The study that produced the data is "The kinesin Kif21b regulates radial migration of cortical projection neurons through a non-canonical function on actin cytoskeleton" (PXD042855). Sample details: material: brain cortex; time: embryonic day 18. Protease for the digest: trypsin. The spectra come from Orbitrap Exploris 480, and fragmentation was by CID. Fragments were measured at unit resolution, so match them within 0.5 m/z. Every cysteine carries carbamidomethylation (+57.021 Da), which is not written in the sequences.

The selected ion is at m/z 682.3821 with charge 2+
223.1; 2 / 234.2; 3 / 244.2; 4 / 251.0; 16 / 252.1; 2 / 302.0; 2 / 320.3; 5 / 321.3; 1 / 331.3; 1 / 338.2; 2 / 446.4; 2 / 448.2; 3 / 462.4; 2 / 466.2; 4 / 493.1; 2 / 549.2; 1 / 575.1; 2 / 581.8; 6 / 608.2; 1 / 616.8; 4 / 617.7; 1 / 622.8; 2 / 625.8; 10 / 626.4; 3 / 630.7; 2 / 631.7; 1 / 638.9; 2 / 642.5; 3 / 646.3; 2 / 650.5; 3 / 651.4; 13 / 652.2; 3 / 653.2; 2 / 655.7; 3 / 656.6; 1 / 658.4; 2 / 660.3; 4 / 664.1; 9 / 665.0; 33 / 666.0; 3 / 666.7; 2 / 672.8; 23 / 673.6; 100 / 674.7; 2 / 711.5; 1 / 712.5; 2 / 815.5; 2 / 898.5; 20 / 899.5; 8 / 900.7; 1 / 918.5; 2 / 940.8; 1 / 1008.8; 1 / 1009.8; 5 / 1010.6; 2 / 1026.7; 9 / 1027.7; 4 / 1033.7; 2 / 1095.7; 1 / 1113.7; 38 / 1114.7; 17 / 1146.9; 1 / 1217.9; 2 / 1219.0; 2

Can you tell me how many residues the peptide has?
Its length is 12 residues.

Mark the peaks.
446.4  y4
898.5  y8
1026.7  y9 +Q
1113.7  y10 +S
625.8  y11++ +H
251.0  b2 +LH
338.2  b3 +S
466.2  b4 +Q
918.5  b8
616.8  y11-H2O++
320.3  b3-H2O
448.2  b4-H2O
673.6  p-H2O++
899.5  y8 isotope
1027.7  y9 isotope
1114.7  y10 isotope

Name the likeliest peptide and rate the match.
LHSQPILEDLAK
Confidence: 99%
Not ruled out: none close

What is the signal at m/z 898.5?
The peak at m/z 898.5 comes from y8, that is, the last 8 residues (PILEDLAK), charge 1+.